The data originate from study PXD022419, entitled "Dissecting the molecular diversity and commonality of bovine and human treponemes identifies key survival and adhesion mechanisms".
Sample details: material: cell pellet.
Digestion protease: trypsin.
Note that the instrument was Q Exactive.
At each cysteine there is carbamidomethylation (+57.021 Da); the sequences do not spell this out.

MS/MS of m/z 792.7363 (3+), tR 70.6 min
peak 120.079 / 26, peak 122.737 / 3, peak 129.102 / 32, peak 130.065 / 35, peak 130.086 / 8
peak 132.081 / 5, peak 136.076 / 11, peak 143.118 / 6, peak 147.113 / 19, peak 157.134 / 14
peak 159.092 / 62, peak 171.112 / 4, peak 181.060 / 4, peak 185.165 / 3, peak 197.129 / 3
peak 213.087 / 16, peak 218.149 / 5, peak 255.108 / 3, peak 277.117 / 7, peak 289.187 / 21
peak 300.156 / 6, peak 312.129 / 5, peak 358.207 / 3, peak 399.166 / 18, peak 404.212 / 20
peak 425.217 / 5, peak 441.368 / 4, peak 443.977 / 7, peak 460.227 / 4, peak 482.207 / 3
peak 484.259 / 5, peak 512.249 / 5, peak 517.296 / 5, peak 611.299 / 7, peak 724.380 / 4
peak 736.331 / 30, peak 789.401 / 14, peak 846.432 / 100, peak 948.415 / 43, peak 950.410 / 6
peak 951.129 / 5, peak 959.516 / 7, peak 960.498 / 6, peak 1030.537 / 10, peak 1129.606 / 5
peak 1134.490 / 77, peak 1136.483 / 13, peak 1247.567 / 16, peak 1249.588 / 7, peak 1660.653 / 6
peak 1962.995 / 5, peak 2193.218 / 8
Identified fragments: 147.113 -> y1 | 218.149 -> y2 | 289.187 -> y3 | 404.212 -> y4 | 517.296 -> y5 | 789.401 -> y9 | 846.432 -> y10 | 959.516 -> y11 | 1030.537 -> y12 | 1129.606 -> y13 | 460.227 -> b4 | 736.331 -> b6 | 948.415 -> b8 | 1134.490 -> b9 | 1247.567 -> b10 | 129.102 -> y1-H2O | 130.086 -> y1-NH3 | 143.118 -> internal VA-CO | 171.112 -> internal VA | 213.087 -> internal PD | 277.117 -> internal EF | 300.156 -> internal ALD | 399.166 -> internal PDW | 512.249 -> internal PDWI | 120.079 -> imm. F | 159.092 -> imm. W
Top candidate: KMAEFEPDWIVAIGGGSALDAAK
Match probability: 0.99
PTMs: none | Precursor mass error: +1.7 ppm | Bonds covered: 14 of 22 | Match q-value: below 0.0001 | Precursor neutral mass: 2375.187 Da